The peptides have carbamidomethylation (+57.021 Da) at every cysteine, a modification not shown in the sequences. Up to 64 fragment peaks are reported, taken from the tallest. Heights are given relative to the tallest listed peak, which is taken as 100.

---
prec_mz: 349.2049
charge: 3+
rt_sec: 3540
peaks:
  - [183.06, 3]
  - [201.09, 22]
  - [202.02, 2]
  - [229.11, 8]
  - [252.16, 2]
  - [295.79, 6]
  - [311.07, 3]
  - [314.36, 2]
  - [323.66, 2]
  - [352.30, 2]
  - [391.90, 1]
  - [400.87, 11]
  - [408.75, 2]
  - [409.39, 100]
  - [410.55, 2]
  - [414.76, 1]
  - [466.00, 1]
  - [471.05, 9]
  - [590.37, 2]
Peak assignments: 590.37: y5, 295.79: y5^2, 352.30: y6^2, 409.39: y7^2, 311.07: y8^3, 229.11: b2, 201.09: a2
Likeliest peptide: DLNLSSIKR
How sure: high
Close rivals: none close
Modified residues: none
Chemical formula: C44H80N14O15
Calculated monoisotopic mass: 1044.5928 Da
Precursor error: +0.1 ppm
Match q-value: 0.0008
Protein's organism: Schizosaccharomyces pombe
Measured neutral mass: 1044.593 Da

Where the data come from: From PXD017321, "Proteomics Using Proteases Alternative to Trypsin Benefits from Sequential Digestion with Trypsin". Sample from Schizosaccharomyces pombe OY26. Conditions of this sample: strain: oy26; material: whole cell lysate; extract: in-gel digest with AspN. The digesting enzyme was Asp-N. Setup: LTQ Orbitrap Elite, CID. Fragment tolerance: 0.5 m/z.